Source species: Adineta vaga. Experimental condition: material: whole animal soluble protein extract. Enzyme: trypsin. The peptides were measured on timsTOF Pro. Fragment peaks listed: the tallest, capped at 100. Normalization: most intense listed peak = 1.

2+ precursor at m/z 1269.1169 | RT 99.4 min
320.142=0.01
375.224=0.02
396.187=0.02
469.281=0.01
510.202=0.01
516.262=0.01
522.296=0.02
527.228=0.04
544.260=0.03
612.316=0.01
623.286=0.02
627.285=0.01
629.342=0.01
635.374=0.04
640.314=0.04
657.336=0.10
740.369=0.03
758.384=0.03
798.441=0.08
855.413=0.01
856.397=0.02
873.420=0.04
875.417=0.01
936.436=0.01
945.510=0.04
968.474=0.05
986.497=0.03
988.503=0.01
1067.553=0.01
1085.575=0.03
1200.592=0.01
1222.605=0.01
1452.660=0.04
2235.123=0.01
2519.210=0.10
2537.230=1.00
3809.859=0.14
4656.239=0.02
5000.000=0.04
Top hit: MGNQLLTDLVDDNYFYLFDLK [high, 99%]
Modifications: none
Chemical formula: C117H173N25O36S
Calculated mass: 2536.2196 Da
Precursor mass error: -0.1 ppm
Matched intensity: 81%
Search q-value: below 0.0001
Order not fixed by the main ion series: M1-N3, Q4-L5, N13-Y14, D19-K21
Fragment matches: 2537.230 parent, 657.336 b6, 798.441 y6, 968.474 b9-H2O, 1452.660 y11, 635.374 y5, 873.420 b8, 640.314 b6-NH3, 527.228 b5-NH3, 945.510 y7, 986.497 b9, 740.369 b7-H2O, 1085.575 b10, 544.260 b5, 758.384 b7, 375.224 y3, 522.296 y4, 856.397 b8-NH3, 629.342 a6, 516.262 a5, 2235.123 y18, 1067.553 b10-H2O, 988.503 y16-H2O++, 1222.605 y9, 855.413 b8-H2O, 1200.592 b11